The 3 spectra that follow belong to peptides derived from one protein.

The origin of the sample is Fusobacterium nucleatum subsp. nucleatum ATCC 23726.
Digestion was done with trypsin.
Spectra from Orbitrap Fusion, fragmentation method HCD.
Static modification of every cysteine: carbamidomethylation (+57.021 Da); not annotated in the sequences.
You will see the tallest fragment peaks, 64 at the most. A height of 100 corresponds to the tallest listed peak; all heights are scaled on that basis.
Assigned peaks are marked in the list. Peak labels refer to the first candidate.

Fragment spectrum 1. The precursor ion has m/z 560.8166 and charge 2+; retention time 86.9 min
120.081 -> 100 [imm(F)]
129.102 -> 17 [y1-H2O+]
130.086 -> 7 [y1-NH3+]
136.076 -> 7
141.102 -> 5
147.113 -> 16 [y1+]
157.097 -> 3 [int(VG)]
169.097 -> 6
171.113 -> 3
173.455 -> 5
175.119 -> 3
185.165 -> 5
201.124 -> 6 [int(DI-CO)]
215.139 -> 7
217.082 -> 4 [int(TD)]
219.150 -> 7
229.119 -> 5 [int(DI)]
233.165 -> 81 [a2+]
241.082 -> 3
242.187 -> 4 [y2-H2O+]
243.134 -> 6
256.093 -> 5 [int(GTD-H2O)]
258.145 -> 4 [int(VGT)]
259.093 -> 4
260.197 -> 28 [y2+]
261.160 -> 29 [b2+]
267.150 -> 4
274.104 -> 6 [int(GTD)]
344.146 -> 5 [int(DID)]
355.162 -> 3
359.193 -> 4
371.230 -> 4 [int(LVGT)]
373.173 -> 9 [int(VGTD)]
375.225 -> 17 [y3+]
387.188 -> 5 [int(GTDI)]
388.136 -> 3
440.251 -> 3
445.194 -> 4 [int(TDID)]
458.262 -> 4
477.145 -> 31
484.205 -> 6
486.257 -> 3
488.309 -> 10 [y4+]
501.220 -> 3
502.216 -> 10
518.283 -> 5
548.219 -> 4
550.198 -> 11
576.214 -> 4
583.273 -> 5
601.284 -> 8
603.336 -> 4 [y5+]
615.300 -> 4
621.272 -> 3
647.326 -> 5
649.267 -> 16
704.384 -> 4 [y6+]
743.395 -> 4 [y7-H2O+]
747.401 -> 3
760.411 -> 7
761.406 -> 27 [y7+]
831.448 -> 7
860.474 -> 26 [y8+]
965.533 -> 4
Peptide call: FLVGTDIDLK, 0.99

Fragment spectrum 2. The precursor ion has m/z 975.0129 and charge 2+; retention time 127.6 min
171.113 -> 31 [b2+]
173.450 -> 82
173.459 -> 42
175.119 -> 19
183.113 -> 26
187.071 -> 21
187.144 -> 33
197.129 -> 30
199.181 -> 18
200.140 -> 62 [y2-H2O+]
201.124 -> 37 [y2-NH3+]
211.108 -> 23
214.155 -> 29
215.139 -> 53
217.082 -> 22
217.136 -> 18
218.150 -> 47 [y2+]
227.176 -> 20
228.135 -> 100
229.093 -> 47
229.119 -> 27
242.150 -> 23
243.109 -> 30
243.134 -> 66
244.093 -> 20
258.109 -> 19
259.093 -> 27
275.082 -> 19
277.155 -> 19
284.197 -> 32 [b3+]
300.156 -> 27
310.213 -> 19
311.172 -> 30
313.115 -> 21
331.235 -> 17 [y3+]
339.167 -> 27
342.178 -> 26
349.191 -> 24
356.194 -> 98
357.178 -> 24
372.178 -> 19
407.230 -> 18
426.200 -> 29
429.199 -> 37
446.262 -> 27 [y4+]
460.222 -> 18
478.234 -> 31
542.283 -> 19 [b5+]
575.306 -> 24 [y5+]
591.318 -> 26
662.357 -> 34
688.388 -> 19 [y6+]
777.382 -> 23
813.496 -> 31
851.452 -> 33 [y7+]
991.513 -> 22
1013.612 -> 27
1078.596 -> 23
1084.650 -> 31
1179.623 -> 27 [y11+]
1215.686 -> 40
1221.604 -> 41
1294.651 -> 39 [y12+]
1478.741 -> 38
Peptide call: GLLEEIDGGTIYIEDIAK, 0.99

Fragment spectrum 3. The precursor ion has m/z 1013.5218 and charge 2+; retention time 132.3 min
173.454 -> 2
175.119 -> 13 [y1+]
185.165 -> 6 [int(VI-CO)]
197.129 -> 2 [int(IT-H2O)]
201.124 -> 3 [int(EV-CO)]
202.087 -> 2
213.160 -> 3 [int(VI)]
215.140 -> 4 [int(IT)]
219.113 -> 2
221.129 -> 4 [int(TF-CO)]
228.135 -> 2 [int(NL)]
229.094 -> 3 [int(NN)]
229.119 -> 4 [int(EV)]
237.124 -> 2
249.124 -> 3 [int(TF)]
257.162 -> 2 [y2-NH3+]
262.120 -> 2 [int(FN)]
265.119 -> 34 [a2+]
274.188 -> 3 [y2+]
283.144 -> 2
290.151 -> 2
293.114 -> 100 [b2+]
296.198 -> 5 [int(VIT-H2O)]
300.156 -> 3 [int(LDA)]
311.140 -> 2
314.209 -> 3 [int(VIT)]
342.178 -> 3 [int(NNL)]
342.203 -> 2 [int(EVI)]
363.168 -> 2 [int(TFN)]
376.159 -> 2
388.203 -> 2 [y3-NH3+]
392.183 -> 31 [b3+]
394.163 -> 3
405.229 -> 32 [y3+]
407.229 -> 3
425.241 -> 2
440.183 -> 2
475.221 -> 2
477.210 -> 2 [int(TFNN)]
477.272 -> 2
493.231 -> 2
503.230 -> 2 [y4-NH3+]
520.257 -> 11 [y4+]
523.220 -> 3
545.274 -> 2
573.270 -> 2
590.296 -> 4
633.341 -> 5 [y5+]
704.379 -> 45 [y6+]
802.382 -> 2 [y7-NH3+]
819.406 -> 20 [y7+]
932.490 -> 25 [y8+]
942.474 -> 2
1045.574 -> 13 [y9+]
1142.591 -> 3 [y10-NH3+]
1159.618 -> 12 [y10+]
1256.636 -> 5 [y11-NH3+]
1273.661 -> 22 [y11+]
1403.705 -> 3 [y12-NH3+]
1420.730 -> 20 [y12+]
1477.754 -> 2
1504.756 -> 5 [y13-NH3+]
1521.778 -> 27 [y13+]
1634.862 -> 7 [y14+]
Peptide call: YEVITFNNLLDAIDMVR, 0.99

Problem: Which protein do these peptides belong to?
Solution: Sigma-54 interaction domain protein (atoC, D5RBS7).

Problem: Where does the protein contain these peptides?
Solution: YEVITFNNLLDAIDMVR (26-42), GLLEEIDGGTIYIEDIAK (228-245), FLVGTDIDLK (278-287).

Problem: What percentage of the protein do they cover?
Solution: 45 of 461 amino acid residues (10%).